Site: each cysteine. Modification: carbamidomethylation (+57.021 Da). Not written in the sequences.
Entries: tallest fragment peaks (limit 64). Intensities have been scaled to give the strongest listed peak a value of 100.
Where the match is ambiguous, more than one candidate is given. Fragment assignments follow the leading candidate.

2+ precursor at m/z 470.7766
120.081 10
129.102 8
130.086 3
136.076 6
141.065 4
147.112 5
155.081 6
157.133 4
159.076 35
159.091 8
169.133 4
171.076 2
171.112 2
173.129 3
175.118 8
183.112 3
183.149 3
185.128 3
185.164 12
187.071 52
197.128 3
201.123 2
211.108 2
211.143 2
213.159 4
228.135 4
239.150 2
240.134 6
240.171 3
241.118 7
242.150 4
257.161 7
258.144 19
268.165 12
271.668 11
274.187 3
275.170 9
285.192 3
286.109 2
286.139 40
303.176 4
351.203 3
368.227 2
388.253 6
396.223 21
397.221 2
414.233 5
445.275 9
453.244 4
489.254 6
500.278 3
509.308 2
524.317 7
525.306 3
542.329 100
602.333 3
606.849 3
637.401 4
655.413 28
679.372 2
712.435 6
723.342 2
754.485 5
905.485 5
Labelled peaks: 147.112 -> y1 | 275.170 -> y2 | 388.253 -> y3 | 445.275 -> y4 | 542.329 -> y5 | 271.668 -> y5++ | 655.413 -> y6 | 754.485 -> y7 | 187.071 -> b2 | 286.139 -> b3 | 129.102 -> y1-H2O | 130.086 -> y1-NH3 | 257.161 -> y2-H2O | 525.306 -> y5-NH3 | 159.076 -> a2 | 258.144 -> a3 | 155.081 -> int(PG) | 171.112 -> int(AV) | 183.149 -> int(IP-CO) | 185.164 -> int(VI-CO) | 211.143 -> int(IP) | 213.159 -> int(VI) | 242.150 -> int(IQ) | 268.165 -> int(IPG) | 396.223 -> int(PGIQ)
Call: DAVIPGIQK (secure, 99%)
Modifications: none
Molecular formula: C42H73N11O13
Precursor error: -0.3 ppm
Explained intensity: 72%
Bond coverage: 7 of 8
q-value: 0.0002
Observed mass: 939.539 Da
Order not fixed by the main ion series: D1-A2

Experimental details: The peptides result from digestion with trypsin. How were the spectra acquired? On Q Exactive, using HCD.